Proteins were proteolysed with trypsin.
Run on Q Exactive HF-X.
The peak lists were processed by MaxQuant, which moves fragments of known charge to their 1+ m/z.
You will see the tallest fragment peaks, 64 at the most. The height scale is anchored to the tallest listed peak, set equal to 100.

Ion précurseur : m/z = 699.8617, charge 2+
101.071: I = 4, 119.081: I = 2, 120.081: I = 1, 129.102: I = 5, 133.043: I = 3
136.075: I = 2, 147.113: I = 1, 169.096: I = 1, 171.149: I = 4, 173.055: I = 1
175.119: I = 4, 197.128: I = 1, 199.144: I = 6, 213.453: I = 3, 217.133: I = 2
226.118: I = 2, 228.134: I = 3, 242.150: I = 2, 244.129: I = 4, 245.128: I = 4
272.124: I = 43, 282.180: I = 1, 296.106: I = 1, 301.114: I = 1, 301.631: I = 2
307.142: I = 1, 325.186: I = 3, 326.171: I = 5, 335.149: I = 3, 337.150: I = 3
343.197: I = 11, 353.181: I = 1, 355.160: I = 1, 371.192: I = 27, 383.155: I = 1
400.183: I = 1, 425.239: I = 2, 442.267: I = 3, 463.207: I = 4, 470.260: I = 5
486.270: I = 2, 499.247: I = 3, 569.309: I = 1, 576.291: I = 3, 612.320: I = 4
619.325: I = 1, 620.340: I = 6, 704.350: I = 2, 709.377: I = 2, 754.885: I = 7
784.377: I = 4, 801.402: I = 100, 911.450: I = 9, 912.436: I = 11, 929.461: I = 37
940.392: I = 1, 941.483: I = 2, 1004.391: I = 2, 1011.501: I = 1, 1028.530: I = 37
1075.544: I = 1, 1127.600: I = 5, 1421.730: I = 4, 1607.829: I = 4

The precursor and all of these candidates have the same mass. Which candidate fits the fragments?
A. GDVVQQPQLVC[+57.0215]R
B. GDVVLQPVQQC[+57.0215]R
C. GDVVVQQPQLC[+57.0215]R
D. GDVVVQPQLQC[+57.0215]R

Candidate D: GDVVVQPQLQC[+57.0215]R.

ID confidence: 99%
Ions assigned: 175.119 y1, 335.149 y2, 463.207 y3, 576.291 y4, 704.350 y5, 801.402 y6, 929.461 y7, 1028.530 y8, 1127.600 y9, 173.055 b2, 272.124 b3, 371.192 b4, 470.260 b5, 784.377 y6-NH3, 912.436 y7-NH3, 1011.501 y8-NH3, 353.181 b4-H2O, 244.129 a3, 343.197 a4, 442.267 a5, 171.149 internal VV-CO, 199.144 internal VV, 226.118 internal QP, 228.134 internal VQ, 242.150 internal QL, 325.186 internal VQP, 101.071 imm(Q), 133.043 imm(C(cam))